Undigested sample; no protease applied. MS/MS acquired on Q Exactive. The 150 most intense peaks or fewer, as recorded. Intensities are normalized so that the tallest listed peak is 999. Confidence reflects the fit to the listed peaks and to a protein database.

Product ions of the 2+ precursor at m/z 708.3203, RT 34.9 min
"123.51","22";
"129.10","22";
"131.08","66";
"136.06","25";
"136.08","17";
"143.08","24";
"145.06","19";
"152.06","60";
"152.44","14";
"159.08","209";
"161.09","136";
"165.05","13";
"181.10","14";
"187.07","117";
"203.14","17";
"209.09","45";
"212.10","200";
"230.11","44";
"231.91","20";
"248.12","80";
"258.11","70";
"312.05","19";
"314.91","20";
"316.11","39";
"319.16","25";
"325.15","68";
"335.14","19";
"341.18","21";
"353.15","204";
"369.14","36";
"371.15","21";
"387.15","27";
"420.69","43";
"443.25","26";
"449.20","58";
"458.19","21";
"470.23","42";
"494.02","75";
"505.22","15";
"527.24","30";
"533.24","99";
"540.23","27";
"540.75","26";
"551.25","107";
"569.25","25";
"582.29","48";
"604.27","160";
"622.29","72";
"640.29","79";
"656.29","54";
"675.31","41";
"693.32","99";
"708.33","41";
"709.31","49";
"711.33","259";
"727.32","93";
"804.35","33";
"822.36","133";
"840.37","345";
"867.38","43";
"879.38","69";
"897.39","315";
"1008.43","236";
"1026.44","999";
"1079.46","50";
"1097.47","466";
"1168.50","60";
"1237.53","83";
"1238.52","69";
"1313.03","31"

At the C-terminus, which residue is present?
A (alanine).

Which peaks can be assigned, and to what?
161.09 y2 | 248.12 y3 | 319.16 y4 | 371.15 b4 | 569.25 b6 | 640.29 b7 | 711.33 b8 | 840.37 b9 | 897.39 b10 | 1026.44 b11 | 1097.47 b12 | 1168.50 b13 | 143.08 y2-18 | 230.11 y3-18 | 209.09 b2-18 | 353.15 b4-18 | 551.25 b6-18 | 622.29 b7-18 | 693.32 b8-18 | 822.36 b9-18 | 879.38 b10-18 | 1008.43 b11-18 | 1079.46 b12-18 | 1237.53 b14-18 | 131.08 int. AS-28 | 145.06 int. GS | 159.08 int. AS | 187.07 int. EG | 258.11 int. AEG | 316.11 int. EGE | 341.18 int. PTAA | 387.15 int. AEGE | 470.23 int. PTAAE | 527.24 int. PTAAEG

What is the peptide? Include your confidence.
EPGSPTAAEGEAASAA
How sure: 0.99
Competing matches: n/a

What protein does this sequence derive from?
Myristoylated alanine-rich C-kinase substrate (MARCKS, P29966), residues 115 to 130.

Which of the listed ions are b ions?
b4, b6, b7, b8, b9, b10, b11, b12 and b13.